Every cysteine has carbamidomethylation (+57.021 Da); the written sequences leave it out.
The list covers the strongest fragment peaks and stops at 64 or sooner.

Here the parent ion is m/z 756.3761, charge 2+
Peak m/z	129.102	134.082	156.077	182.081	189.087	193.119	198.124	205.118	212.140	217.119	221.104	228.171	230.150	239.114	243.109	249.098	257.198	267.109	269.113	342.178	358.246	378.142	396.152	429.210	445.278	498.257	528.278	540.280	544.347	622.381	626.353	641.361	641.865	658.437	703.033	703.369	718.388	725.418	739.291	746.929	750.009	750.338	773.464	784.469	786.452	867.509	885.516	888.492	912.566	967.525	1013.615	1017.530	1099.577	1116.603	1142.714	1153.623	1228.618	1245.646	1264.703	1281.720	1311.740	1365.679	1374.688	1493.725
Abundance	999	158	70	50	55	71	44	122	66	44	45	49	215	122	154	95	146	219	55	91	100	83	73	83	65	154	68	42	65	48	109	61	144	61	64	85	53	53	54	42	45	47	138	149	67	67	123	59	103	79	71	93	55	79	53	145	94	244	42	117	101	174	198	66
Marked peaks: y5 658.437; y6 +D 773.464; y7 +D 888.492; y8 +E 1017.530; y9 +V 1116.603; y10 +E 1245.646; y11 +E 1374.688; b2 +HE 267.109; b3 +E 396.152; b6 +VED 739.291; b11 1365.679; y9-NH3 1099.577; y10-NH3 1228.618; b2-H2O 249.098; b3-H2O 378.142; a2 239.114
Putative peptide: HEEVEDDRKVKQ (very high)
Modifications: none
Precursor mass error: +0.0 ppm
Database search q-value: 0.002
Protein: Putative H/ACA ribonucleoprotein complex subunit 4 (dkc-1, O17919)
Organism: Caenorhabditis elegans
Precursor neutral mass: 1510.738 Da
Peptide ends: one end was not made by the enzyme

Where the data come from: The sample was obtained from Caenorhabditis elegans. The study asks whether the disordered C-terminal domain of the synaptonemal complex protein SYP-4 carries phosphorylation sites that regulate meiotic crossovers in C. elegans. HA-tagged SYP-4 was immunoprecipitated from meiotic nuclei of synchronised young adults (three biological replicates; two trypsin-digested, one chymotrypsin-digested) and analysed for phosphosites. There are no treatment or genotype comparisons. The sample: strain: syp-4::ha(ie29); gfp::cosa-1(meIs8); genotype: HA-tagged SYP-4, GFP-tagged COSA-1; material: meiotic nuclei from germline; time: young adult (48 hours after L1); medium: peptone-enriched nematode growth medium with E. coli OP50; treatment: bait: anti-HA antibody (SYP-4::HA); extract: anti-HA immunoprecipitation, in-gel digestion. Protease: chymotrypsin.